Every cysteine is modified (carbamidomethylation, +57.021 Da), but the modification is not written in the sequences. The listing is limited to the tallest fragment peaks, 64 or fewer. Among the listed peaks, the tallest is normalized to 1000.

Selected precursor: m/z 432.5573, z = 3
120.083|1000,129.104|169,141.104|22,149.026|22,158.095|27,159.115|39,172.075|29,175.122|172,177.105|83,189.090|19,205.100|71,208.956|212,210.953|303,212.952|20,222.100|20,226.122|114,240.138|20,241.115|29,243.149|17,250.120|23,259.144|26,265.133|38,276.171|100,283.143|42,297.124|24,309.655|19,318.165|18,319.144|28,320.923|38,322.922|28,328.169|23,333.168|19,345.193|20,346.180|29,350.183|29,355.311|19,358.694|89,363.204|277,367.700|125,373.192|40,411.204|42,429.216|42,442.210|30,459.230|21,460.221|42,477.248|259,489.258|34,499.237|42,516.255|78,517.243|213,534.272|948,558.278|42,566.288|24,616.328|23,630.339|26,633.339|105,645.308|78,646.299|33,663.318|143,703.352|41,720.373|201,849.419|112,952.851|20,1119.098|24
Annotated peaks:
y(1)+ +R: 175.122
y(2)+ +T: 276.171
y(3)+ +S: 363.204
y(4)+ +N: 477.248
y(5)+ +G: 534.272
y(6)+ +V: 633.339
y(7)+ +S: 720.373
y(8)+ +E: 849.419
y(9)++ +K: 489.258
y(1)-NH3+: 158.095
y(2)-NH3+: 259.144
y(3)-H2O+: 345.193
y(3)-NH3+: 346.180
y(4)-NH3+: 460.221
y(5)-H2O+: 516.255
y(5)-NH3+: 517.243
y(7)-NH3+: 703.352
int(GN): 172.075
int(ST): 189.090
Candidate sequences: {"[+42.0106]-YLKESVGNSTR": "90%"}
Modified residues: acetylation on the N-terminus
Intensity explained: 45%
Species: Homo sapiens
Precursor neutral mass: 1294.650 Da
Residues the ladder does not order: Y1-L2

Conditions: Sample: Homo sapiens. Spectra were acquired by HCD fragmentation.